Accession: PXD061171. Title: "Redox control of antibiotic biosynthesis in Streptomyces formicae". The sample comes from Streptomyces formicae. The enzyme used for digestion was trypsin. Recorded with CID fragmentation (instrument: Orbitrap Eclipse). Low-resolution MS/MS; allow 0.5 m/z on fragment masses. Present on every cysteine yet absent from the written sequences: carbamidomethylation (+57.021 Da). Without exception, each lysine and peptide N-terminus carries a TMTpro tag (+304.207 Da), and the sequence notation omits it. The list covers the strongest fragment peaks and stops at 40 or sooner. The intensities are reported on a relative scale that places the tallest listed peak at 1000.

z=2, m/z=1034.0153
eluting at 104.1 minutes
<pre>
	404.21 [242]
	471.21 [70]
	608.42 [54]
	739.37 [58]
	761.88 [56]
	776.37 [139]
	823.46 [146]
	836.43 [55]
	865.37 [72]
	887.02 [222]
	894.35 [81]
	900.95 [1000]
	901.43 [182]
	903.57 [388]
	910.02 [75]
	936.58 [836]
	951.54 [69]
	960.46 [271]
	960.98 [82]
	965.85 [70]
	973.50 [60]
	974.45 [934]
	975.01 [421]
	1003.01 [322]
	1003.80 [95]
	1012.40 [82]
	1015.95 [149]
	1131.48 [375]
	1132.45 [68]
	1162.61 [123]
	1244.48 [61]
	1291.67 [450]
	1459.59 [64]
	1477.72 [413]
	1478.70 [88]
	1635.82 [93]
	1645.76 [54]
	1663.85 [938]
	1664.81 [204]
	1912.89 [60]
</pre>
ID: VGFTNLPEEWWHFT (prob. 99%)
PTMs: only the fixed ones
Chemical formula: C94[13C]7H136N20[15N]2O25
Theoretical neutral mass: 2066.0223 Da
Share of listed intensity explained: 65%
Backbone bonds with an ion: 8 of 13
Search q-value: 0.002
Protein's organism: Streptomyces formicae
Observed mass: 2066.016 Da
Specificity: one end was not made by the enzyme
Order not shown by the fragments: V1-F3, T4-N5, P7-E8, W11-H12
Matched peaks:
<pre>
	404.21 [242] [y3 or b1]
	471.21 [70] [?]
	608.42 [54] [b3]
	739.37 [58] [?]
	761.88 [56] [?]
	776.37 [139] [y5]
	823.46 [146] [b5]
	836.43 [55] [?]
	865.37 [72] [?]
	887.02 [222] [?]
	894.35 [81] [?]
	900.95 [1000] [b12^2]
	901.43 [182] [?]
	903.57 [388] [?]
	910.02 [75] [?]
	936.58 [836] [b6]
	951.54 [69] [?]
	960.46 [271] [?]
	960.98 [82] [?]
	965.85 [70] [?]
	973.50 [60] [?]
	974.45 [934] [b13^2]
	975.01 [421] [?]
	1003.01 [322] [?]
	1003.80 [95] [?]
	1012.40 [82] [?]
	1015.95 [149] [?]
	1131.48 [375] [y8]
	1132.45 [68] [y8 M+1]
	1162.61 [123] [b8]
	1244.48 [61] [y9]
	1291.67 [450] [b9]
	1459.59 [64] [y11]
	1477.72 [413] [b10]
	1478.70 [88] [b10 M+1]
	1635.82 [93] [a11]
	1645.76 [54] [?]
	1663.85 [938] [y13 or b11]
	1664.81 [204] [?]
	1912.89 [60] [?]
</pre>